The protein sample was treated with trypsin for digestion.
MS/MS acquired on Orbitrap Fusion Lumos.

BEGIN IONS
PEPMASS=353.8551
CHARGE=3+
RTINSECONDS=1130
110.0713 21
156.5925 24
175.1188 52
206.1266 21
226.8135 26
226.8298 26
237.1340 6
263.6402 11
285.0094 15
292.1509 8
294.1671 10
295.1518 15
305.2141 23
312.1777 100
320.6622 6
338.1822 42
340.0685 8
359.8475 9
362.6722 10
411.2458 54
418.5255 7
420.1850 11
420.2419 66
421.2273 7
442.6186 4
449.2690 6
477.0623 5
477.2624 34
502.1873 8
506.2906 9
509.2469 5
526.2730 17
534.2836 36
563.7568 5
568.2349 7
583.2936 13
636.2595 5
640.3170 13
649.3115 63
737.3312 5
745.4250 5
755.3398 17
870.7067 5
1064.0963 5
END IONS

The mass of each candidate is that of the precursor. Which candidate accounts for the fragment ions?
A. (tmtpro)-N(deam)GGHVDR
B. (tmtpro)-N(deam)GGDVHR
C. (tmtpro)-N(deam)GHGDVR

Pick B, (tmtpro)-N(deam)GGDVHR. Matched b and y ions: 10 for A, 15 for B and 7 for C.

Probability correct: 0.99
Peak assignments: H immonium at 110.0713, y2^2 at 156.5925, y1 at 175.1188, y3^2 at 206.1266, VH internal at 237.1340, y4^2 at 263.6402, y5^2 at 292.1509, y2-H2O at 294.1671, y2-NH3 at 295.1518, tag ion at 305.2141, y2 at 312.1777, y6^2 at 320.6622, y3 at 411.2458, b1 at 420.2419, a2 at 449.2690, b2 at 477.2624, a3 at 506.2906, y4-NH3 at 509.2469, y4 at 526.2730, b3 at 534.2836, y5 at 583.2936, y6 at 640.3170, b4 at 649.3115